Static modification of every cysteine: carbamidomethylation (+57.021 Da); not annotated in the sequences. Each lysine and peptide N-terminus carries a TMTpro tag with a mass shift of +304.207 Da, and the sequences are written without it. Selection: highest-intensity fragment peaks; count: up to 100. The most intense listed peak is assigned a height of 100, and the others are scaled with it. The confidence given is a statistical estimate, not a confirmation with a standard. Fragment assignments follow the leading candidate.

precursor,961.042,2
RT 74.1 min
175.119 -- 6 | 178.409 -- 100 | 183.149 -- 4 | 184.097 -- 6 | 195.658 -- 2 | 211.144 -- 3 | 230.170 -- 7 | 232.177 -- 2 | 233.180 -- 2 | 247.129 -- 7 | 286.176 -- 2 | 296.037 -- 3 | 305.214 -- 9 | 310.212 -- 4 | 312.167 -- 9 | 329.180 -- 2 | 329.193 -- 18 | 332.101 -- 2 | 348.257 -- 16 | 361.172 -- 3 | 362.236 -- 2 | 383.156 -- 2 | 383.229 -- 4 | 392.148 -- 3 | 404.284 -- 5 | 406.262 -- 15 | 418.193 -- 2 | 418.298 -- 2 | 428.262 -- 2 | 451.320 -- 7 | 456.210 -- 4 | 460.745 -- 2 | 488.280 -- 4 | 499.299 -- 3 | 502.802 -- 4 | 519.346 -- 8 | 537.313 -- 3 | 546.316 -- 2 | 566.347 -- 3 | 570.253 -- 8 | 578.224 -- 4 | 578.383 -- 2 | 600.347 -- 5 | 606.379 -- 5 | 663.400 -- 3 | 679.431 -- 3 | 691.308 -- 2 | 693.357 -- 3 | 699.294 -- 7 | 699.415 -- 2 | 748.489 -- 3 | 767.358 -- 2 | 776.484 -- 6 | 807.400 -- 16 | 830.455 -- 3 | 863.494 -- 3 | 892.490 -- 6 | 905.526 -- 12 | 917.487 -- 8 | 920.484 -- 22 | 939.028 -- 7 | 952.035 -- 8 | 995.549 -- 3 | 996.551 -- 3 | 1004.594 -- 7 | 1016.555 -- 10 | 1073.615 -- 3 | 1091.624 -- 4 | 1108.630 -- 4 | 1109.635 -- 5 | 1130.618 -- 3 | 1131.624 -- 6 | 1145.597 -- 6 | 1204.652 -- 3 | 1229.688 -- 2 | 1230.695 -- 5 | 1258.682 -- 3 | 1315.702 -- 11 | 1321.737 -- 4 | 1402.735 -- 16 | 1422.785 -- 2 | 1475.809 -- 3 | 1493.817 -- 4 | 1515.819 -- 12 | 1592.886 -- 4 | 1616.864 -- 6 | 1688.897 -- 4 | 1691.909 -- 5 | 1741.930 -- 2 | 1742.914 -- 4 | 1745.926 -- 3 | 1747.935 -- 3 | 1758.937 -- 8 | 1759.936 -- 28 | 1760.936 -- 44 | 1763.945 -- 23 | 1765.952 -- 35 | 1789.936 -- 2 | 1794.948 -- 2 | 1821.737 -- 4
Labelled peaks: 175.119 -> y1+; 329.193 -> y3+; 428.262 -> y4+; 499.299 -> y5+; 600.347 -> y6+; 699.415 -> y7+; 830.455 -> y8+; 917.487 -> y9+; 1016.555 -> y10+; 1145.597 -> y11+; 1258.682 -> y12+; 1315.702 -> y13+; 1402.735 -> y14+; 1515.819 -> y15+; 406.262 -> b1+; 519.346 -> b2+; 606.379 -> b3+; 663.400 -> b4+; 776.484 -> b5+; 905.526 -> b6+; 1004.594 -> b7+; 1091.624 -> b8+; 1321.737 -> b10+; 1422.785 -> b11+; 1493.817 -> b12+; 1592.886 -> b13+; 312.167 -> y3-NH3+; 693.357 -> y14-NH3++; 1073.615 -> b8-H2O+; 1204.652 -> b9-H2O+; 1475.809 -> b12-H2O+; 578.383 -> a3+; 748.489 -> a5+; 952.035 -> precursor-H2O++; 305.214 -> cleaved tag
Suggested sequence: TLSGLEVSMVTAVPGR
Assignment confidence: almost certain
Calculated monoisotopic mass: 1920.0675 Da
Cleavages seen: 14 of 15
Species: Homo sapiens
Stretches of unproven order: P14-G15

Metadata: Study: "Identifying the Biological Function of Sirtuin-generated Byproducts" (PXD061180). The sample material stems from Homo sapiens. The proteins underwent trypsin digestion. Acquired on Orbitrap Fusion Lumos with HCD.